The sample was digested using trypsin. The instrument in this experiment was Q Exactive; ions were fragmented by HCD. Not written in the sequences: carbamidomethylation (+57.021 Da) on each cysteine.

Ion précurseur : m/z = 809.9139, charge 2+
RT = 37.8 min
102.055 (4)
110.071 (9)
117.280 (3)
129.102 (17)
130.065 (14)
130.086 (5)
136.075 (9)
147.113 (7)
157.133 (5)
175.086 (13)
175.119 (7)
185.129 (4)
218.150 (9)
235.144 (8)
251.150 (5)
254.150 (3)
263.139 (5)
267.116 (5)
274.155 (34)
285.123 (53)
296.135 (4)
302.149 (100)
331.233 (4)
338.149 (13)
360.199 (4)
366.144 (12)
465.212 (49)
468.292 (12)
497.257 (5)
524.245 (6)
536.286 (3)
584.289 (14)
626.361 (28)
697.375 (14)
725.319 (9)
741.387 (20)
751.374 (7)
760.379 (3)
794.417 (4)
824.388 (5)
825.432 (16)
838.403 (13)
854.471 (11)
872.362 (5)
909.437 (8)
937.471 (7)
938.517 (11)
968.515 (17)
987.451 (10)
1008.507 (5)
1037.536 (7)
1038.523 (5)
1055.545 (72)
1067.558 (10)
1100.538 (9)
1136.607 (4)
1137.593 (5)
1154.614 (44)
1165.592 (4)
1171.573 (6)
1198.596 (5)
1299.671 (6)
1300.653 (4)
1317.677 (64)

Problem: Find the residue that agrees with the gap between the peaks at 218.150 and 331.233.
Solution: The distance between the peaks is 113.083, which fits the residue mass of leucine or isoleucine (L/I), 113.084.

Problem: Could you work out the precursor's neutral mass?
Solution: Subtract 1.00728 from the m/z and multiply the result by 2: 1617.813 Da.

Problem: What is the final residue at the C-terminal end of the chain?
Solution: Lysine, symbol K.

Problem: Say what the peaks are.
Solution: {"b2": 302.149, "y10": 1055.545, "y12": 1317.677, "b3": 465.212, "y11": 1154.614, "a2": 274.155, "y6": 626.361, "y7": 741.387, "y9": 968.515, "y1-H2O": 129.102, "internal-W[Oxidation]Y-CO": 338.149, "y4": 468.292, "internal-W[Oxidation]Y": 366.144, "y8": 854.471, "imm Y": 136.075, "imm H": 110.071, "y2": 218.150, "internal-YV-CO": 235.144, "y1": 147.113, "y13-H2O^2": 751.374, "y10-H2O": 1037.536, "y12-H2O": 1299.671, "internal-IA-CO": 157.133, "internal-YV": 263.139, "internal-HI": 251.150, "y10-NH3": 1038.523, "y11-NH3": 1137.593, "y1-NH3": 130.086, "y12-NH3": 1300.653, "y11-H2O": 1136.607, "internal-GTH": 296.135, "y3": 331.233, "internal-IA": 185.129, "y13^2": 760.379}

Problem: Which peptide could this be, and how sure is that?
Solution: {"VW[Oxidation]YVSNIDGTHIAK": "90%"}

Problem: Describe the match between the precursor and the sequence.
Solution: The theoretical m/z is 809.9148, which gives an error of -1.1 ppm.